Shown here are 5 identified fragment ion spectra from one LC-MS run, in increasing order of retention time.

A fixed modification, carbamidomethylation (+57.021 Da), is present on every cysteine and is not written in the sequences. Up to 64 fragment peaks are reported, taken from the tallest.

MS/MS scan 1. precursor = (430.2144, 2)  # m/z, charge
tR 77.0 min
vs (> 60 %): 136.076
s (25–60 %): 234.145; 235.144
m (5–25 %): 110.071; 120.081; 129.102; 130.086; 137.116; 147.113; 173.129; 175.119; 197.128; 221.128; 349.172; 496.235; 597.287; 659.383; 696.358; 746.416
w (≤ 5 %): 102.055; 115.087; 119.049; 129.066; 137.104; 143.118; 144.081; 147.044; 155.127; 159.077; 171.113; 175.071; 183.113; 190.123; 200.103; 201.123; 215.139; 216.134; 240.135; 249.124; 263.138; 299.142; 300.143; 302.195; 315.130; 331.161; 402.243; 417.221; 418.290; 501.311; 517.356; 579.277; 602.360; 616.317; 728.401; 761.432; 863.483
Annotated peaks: 147.113 -> y1 +K; 234.145 -> y2 +S; 349.172 -> y3 +N(deam); 496.235 -> y4 +F; 597.287 -> y5 +T; 696.358 -> y6 +V; 263.138 -> b2 +YV; 129.102 -> y1-H2O; 130.086 -> y1-NH3; 216.134 -> y2-H2O; 331.161 -> y3-H2O; 579.277 -> y5-H2O; 235.144 -> a2; 173.129 -> internal VT-CO; 183.113 -> internal VT-H2O; 201.123 -> internal VT; 221.128 -> internal TF-CO; 249.124 -> internal TF; 120.081 -> Imm-F; 136.076 -> Imm-Y
Candidates:
#1 YVTFN(deam)SK [almost certain, 99%]
Modifications: deamidation on N5; Mass error: +2.2 ppm; Taxon: Homo sapiens; Precursor neutral mass: 858.414 Da

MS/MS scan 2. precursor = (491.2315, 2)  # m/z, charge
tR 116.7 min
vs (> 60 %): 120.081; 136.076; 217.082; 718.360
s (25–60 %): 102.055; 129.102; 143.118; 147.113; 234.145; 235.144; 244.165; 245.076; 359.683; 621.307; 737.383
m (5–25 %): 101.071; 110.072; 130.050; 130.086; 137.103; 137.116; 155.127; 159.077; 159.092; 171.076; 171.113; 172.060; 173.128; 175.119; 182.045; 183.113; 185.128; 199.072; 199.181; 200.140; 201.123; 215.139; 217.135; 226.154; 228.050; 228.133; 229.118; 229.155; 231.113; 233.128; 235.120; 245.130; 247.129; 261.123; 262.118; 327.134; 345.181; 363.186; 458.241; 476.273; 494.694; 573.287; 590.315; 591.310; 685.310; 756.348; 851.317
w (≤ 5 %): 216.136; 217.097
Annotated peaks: 147.113 -> y1 +K; 234.145 -> y2 +S; 363.186 -> y3 +E; 476.273 -> y4 +L; 590.315 -> y5 +N; 737.383 -> y6 +F; 245.076 -> b2 +N(deam)E; 129.102 -> y1-H2O; 130.086 -> y1-NH3; 216.136 -> y2-H2O; 345.181 -> y3-H2O; 573.287 -> y5-NH3; 228.050 -> b2-NH3; 217.082 -> a2; 102.055 -> Imm-E; 120.081 -> Imm-F
Candidates:
#1 N(deam)EFNLESK [almost certain, 99%]
Modifications: deamidation on N1; Mass error: +3.4 ppm; Precursor neutral mass: 980.448 Da

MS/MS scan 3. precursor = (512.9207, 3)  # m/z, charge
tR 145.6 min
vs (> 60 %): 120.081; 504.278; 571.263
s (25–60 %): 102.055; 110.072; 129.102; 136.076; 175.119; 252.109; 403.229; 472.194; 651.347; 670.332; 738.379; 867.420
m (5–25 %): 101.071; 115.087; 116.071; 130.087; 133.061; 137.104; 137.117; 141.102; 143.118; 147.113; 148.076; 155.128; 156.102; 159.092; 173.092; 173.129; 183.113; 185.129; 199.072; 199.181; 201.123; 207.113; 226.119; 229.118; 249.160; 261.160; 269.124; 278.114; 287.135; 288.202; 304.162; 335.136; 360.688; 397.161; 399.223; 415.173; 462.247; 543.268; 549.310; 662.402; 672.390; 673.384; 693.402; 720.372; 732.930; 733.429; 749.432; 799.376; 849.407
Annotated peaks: 175.119 -> y1 +R; 304.162 -> y2 +Q(deam); 403.229 -> y3 +V; 504.278 -> y4 +T; 651.347 -> y5 +F; 738.379 -> y6 +S; 867.420 -> y7 +E; 252.109 -> b2 +HN; 415.173 -> b3 +Y; 472.194 -> b4 +G; 571.263 -> b5 +V; 670.332 -> b6 +V; 799.376 -> b7 +E; 287.135 -> y2-NH3; 720.372 -> y6-H2O; 360.688 -> y6-H2O++; 849.407 -> y7-H2O; 397.161 -> b3-H2O; 543.268 -> a5; 173.129 -> internal TV-CO; 183.113 -> internal TV-H2O; 201.123 -> internal TV; 229.118 -> internal VE; 278.114 -> internal NY; 335.136 -> internal NYG; 102.055 -> Imm-E; 110.072 -> Imm-H; 120.081 -> Imm-F; 136.076 -> Imm-Y
Candidates:
#1 HNYGVVESFTVQ(deam)R [almost certain, 99%]
Modifications: deamidation on Q12; Mass error: +2.2 ppm; Taxon: Homo sapiens; Precursor neutral mass: 1535.740 Da

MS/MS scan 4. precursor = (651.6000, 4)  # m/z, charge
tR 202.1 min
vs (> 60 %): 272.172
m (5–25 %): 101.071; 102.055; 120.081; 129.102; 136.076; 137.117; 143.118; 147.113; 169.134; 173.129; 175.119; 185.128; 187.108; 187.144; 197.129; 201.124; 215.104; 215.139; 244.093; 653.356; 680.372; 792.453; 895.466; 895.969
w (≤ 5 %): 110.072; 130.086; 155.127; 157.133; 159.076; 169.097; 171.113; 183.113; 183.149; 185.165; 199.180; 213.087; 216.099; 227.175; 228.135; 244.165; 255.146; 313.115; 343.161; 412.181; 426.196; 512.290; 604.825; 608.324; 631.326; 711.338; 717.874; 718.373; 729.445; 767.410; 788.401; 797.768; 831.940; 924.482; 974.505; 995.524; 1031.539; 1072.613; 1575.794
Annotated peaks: 175.119 -> y1 +R; 272.172 -> y2 +P; 680.372 -> y6; 974.505 -> y18++; 215.104 -> b2 +VD; 343.161 -> b3 +Q; 255.146 -> y2-NH3; 412.181 -> b4-H2O; 187.108 -> a2; 101.071 -> Imm-Q; 102.055 -> Imm-E; 110.072 -> Imm-H
Candidates:
#1 VDQSILTGESVSVIKHTEPVPDPR [highly likely, 90%]
Modifications: none; Mass error: +4.1 ppm; Taxon: Homo sapiens; Precursor neutral mass: 2602.371 Da

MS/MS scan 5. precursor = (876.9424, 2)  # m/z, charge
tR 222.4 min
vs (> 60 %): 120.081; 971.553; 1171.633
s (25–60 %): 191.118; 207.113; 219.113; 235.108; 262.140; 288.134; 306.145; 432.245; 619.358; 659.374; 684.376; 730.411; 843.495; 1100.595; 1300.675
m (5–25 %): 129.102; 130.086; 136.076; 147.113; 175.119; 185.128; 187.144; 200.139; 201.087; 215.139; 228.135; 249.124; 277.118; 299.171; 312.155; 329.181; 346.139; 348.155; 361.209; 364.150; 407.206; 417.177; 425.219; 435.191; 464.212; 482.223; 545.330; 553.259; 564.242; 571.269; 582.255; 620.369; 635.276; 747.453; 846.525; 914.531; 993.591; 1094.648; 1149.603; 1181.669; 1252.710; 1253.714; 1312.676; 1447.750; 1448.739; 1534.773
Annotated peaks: 147.113 -> y1 +K; 262.140 -> y2 +D; 361.209 -> y3 +V; 432.245 -> y4 +A; 545.330 -> y5 +I; 659.374 -> y6 +N; 730.411 -> y7 +A; 843.495 -> y8 +L; 914.531 -> y9 +A; 971.553 -> y10 +G; 1100.595 -> y11 +Q(deam); 1171.633 -> y12 +A; 1300.675 -> y13 +E; 1447.750 -> y14 +F; 1534.773 -> y15 +S; 219.113 -> b2 +FA; 306.145 -> b3 +S; 582.255 -> b5 +FE; 129.102 -> y1-H2O; 130.086 -> y1-NH3; 288.134 -> b3-H2O; 564.242 -> b5-H2O; 191.118 -> a2; 185.128 -> internal AL; 200.139 -> internal NI-CO; 201.087 -> internal EA; 207.113 -> internal SF-CO; 228.135 -> internal NI; 235.108 -> internal SF; 249.124 -> internal FE-CO; 277.118 -> internal FE; 299.171 -> internal LAN; 346.139 -> internal SFE-H2O; 348.155 -> internal FEA; 364.150 -> internal SFE; 435.191 -> internal ASFE; 120.081 -> Imm-F
Candidates:
#1 FASFEAQ(deam)GALANIAVDK [almost certain, 99%]
Modifications: deamidation on Q7; Mass error: -1.6 ppm; Taxon: Homo sapiens; Precursor neutral mass: 1751.870 Da

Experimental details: The sample analysed here came from Homo sapiens. FFPE slices deparaffinised, lysed in SDS/DTT, mixed with super-SILAC standard, FASP trypsin digestion, six-fraction SAX (pH 11–3), C18 StageTips; nanoLC on 50 cm C18 column, Q Exactive data-dependent HCD (top10 batch 1, top5 batch 2). Experimental condition: material: formalin-fixed paraffin-embedded tumor tissue; clinical group: diffuse large B-cell lymphoma; mixed: patient tumor and super-SILAC cell line standard; extract: tryptic peptides, strong anion exchange fractionation. Cleavage enzyme: trypsin. Method used for fragmentation: HCD.